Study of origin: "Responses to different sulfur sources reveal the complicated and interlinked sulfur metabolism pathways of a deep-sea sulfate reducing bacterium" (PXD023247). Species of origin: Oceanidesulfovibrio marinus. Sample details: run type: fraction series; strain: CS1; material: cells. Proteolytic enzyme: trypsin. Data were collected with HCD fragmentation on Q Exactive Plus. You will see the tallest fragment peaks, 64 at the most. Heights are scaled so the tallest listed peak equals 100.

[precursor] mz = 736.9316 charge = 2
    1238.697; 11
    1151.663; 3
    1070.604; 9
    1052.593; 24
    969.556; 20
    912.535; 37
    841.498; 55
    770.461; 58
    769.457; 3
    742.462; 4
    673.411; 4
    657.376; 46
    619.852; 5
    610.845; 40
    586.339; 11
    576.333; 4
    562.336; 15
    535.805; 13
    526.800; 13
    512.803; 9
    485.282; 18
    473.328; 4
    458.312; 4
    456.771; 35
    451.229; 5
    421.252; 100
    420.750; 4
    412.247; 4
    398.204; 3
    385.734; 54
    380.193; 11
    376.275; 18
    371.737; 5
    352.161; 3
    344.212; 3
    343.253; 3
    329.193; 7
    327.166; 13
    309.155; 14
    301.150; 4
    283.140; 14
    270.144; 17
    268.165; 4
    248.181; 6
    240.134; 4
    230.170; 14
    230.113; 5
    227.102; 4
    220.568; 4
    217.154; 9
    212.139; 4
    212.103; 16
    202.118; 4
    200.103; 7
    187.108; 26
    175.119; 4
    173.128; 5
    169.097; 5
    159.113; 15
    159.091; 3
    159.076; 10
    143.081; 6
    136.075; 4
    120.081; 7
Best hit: (tmt)-NLEAIAAGTVSVV [0.99]
Formula: C62[13C]4H114N15[15N]O21
Order not shown by the fragments: L2-E3, V10-S11
Fragment annotation:
770.461: b5
841.498: b6
657.376: b4
912.535: b7
1052.593: b9-H2O
969.556: b8
212.103: int. AGT-H2O
230.170: whole tag
1238.697: b11-H2O
586.339: b3
217.154: y2
1070.604: b9
200.103: int. AAG
230.113: int. AGT
301.150: int. AAGT
742.462: a5
1151.663: b10-H2O
344.212: b1